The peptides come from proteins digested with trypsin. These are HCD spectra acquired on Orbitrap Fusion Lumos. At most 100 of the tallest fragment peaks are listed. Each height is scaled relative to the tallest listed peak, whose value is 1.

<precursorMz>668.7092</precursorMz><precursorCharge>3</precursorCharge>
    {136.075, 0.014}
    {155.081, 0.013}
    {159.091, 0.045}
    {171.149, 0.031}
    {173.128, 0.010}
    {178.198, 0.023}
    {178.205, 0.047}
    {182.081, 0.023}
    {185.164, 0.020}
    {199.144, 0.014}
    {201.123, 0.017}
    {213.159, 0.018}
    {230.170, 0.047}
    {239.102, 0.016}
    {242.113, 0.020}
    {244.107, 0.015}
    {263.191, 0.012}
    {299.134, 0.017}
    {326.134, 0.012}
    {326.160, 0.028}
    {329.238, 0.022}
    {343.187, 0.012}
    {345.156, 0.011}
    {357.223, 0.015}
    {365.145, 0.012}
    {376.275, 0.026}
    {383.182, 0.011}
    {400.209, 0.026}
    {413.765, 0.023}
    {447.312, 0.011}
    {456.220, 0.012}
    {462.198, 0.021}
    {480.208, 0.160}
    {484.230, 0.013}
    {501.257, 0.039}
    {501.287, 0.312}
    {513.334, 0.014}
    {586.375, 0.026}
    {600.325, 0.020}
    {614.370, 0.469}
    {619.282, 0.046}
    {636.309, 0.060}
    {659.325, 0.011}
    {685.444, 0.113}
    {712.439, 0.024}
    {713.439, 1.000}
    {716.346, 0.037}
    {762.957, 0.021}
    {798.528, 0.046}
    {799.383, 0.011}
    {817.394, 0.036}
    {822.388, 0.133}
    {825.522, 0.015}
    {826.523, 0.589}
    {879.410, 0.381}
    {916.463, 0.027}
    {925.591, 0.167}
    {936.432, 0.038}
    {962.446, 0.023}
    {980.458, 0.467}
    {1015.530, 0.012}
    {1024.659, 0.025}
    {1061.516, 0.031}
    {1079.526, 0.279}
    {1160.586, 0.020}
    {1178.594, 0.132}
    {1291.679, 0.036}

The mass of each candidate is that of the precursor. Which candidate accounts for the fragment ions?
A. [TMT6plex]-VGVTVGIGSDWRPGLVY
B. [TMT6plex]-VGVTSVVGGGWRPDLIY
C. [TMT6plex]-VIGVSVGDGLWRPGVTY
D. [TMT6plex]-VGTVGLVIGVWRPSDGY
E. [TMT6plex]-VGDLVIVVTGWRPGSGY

The answer is E.

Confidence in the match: firm, 99%
Assignments:
b5 713.44
b6 826.52
b4 614.37
y9 980.46
y8 879.41
b3 501.29
y10 1079.53
b7 925.59
y5 480.21
y7 822.39
y11 1178.59
a5 685.44
y6 636.31
intact tag 230.17
a6 798.53
y6-NH3 619.28
imm(W) 159.09
int(TGWR) 501.26
y12 1291.68
y10-H2O 1061.52
int(VV-CO) 171.15
int(GWR) 400.21
a4 586.38
b8 1024.66
y1 182.08
y9-H2O 962.45
b1 329.24
b12++ 762.96
y5-H2O 462.20
int(LV-CO) 185.16
int(PGS) 242.11
y11-H2O 1160.59
int(LV) 213.16
int(VT) 201.12
int(PGSG) 299.13
y2 239.10
int(GW) 244.11
imm(Y) 136.08
int(VV) 199.14
int(PG) 155.08
y3 326.13
int(WR) 343.19
y4-H2O 365.15
int(TGW) 345.16
int(VT-CO) 173.13